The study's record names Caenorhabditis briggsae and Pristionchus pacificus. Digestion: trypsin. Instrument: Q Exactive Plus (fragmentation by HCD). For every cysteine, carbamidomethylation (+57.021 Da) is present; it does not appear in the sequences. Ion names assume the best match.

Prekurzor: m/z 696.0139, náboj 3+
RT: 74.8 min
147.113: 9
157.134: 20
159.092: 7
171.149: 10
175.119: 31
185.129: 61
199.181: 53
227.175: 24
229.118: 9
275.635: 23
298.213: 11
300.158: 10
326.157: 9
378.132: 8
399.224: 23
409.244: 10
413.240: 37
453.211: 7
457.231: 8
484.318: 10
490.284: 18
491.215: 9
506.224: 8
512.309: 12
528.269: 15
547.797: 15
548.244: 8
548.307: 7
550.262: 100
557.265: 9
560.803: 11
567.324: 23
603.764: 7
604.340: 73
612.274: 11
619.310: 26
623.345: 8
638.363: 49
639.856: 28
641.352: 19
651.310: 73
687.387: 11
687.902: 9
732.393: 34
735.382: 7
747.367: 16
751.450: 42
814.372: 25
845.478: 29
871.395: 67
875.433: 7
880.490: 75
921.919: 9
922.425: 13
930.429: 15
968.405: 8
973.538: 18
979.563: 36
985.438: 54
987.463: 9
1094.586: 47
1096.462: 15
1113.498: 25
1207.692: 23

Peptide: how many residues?
17 residues long.

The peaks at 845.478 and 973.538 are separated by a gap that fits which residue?
Observed difference: 128.060. Matching residue: glutamine (Q). Residue mass: 128.059.

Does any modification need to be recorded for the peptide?
Modifications to report: none.

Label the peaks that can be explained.
- y1+ +R, 175.119
- y3+ +YD, 453.211
- y4+ +P, 550.262
- y4++, 275.635
- y5+ +T, 651.310
- y5++, 326.157
- y6+ +Y, 814.372
- y7+ +G, 871.395
- y8+ +N, 985.438
- y9+ +Q, 1113.498
- y15++, 930.429
- b2+ +II, 227.175
- b6+, 732.393
- b7+ +L, 845.478
- b8+ +Q, 973.538
- y8-NH3+, 968.405
- y9-NH3+, 1096.462
- y9-H2O++, 548.244
- y10-H2O++, 612.274
- y15-NH3++, 921.919
- a2+, 199.181
- internal-DDF, 378.132
- internal-DDFL, 491.215
- internal-KDDF, 506.224
- y15-NH3++ M+1, 922.425

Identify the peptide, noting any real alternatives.
IIKDDFLQQNGYTPYDR
Probability correct: 0.99
Also possible: none in contention

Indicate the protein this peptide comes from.
V-type proton ATPase catalytic subunit A (vha-13, Q61VZ4, Caenorhabditis briggsae), residues 503 to 519 (not unique: other genes encoding it, 2).

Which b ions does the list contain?
b2, b6, b7 and b8.

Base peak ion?
Identity of m/z 550.262: y4+ - the last 4 residues (PYDR), charge 1+.